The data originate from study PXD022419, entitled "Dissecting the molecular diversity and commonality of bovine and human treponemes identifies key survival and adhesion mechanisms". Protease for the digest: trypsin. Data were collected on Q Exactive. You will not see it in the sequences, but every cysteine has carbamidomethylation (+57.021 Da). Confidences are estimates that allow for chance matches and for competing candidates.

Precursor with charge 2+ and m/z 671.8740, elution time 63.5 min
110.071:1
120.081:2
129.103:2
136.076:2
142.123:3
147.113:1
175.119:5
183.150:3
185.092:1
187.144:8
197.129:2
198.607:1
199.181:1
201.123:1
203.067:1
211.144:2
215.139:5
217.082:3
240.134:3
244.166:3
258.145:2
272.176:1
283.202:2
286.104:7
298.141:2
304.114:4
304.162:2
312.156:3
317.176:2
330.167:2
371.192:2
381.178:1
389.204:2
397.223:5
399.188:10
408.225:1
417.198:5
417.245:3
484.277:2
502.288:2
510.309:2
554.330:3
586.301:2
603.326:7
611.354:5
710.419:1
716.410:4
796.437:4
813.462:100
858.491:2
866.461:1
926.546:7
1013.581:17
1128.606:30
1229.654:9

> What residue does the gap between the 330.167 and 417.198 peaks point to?
Difference 87.031, in line with serine (S) (residue mass 87.032).

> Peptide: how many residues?
11 amino acid residues.

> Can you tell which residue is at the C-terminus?
It is arginine (R).

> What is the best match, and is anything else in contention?
ITDSLPIWIER
Estimated confidence: very strong, 99%

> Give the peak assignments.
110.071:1 [?]
120.081:2 [?]
129.103:2 [?]
136.076:2 [?]
142.123:3 [?]
147.113:1 [?]
175.119:5 [y(1)]
183.150:3 [internal LP-CO]
185.092:1 [?]
187.144:8 [a(2)]
197.129:2 [b(2)-H2O]
198.607:1 [?]
199.181:1 [?]
201.123:1 [internal SL]
203.067:1 [internal DS]
211.144:2 [internal LP]
215.139:5 [b(2)]
217.082:3 [internal TD]
240.134:3 [?]
244.166:3 [?]
258.145:2 [?]
272.176:1 [?]
283.202:2 [?]
286.104:7 [internal TDS-H2O]
298.141:2 [?]
304.114:4 [internal TDS]
304.162:2 [y(2)]
312.156:3 [b(3)-H2O]
317.176:2 [?]
330.167:2 [b(3)]
371.192:2 [?]
381.178:1 [?]
389.204:2 [a(4)]
397.223:5 [internal PIW]
399.188:10 [b(4)-H2O]
408.225:1 [?]
417.198:5 [b(4)]
417.245:3 [y(3)]
484.277:2 [?]
502.288:2 [?]
510.309:2 [internal LPIW]
554.330:3 [?]
586.301:2 [y(4)-NH3]
603.326:7 [y(4)]
611.354:5 [?]
710.419:1 [?]
716.410:4 [y(5)]
796.437:4 [y(6)-NH3]
813.462:100 [y(6)]
858.491:2 [?]
866.461:1 [?]
926.546:7 [y(7)]
1013.581:17 [y(8)]
1128.606:30 [y(9)]
1229.654:9 [y(10)]
Apparently also in the isolation window: GSIILFVGPPGVGK (2+), giving 147.113 -> y(1), 258.145 -> b(3), 554.330 -> y(6), 611.354 -> y(7), 710.419 -> y(8)